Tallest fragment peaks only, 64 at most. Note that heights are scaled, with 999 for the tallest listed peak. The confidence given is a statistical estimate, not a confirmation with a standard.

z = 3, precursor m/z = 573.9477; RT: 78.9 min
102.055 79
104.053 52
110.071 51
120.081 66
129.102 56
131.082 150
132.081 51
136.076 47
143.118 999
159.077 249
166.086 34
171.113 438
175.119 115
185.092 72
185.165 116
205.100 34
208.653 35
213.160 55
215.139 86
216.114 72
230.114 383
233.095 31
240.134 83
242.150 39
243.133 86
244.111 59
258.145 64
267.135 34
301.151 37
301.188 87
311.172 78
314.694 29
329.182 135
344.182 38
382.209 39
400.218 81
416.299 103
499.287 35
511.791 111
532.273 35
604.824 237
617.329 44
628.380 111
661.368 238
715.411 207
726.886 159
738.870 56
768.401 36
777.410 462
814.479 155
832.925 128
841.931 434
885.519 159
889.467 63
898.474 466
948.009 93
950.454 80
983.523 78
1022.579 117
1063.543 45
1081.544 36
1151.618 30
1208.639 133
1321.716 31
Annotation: 102.055 [imm(E)] | 104.053 [imm(M)] | 175.119 [y1] | 216.114 [a2] | 244.111 [b2] | 532.273 [y9++] | 617.329 [y11++] | 738.870 [y13++] | 950.454 [y8] | 1063.543 [y9]
Call: GWDQGLLGMC(+57.02)LGEKR, very likely
Modifications: carbamidomethylation on C10
Chemical formula: C73H118N22O22S2
Theoretical neutral mass: 1718.8232 Da
Precursor mass error: -1.1 ppm
Share of listed intensity explained: 8%
Bond coverage: 5 of 14
Neutral mass: 1718.821 Da
Further peaks fit a co-eluting peptide: AVSAAVLETMIGEHAVSPDLKR, charge 4, m/z 574.31; its peaks: 171.113 [b2] | 258.145 [b3] | 329.182 [b4] | 400.218 [b5] | 416.299 [y3] | 499.287 [b6] | 628.380 [y5] | 715.411 [y6] | 814.479 [y7] | 885.519 [y8] | 1022.579 [y9] | 1151.618 [y10] | 1208.639 [y11] | 1321.716 [y12]

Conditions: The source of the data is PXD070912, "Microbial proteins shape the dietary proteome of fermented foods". Digestion enzyme: trypsin. Fragmentation by HCD; spectra measured on Orbitrap Exploris 480.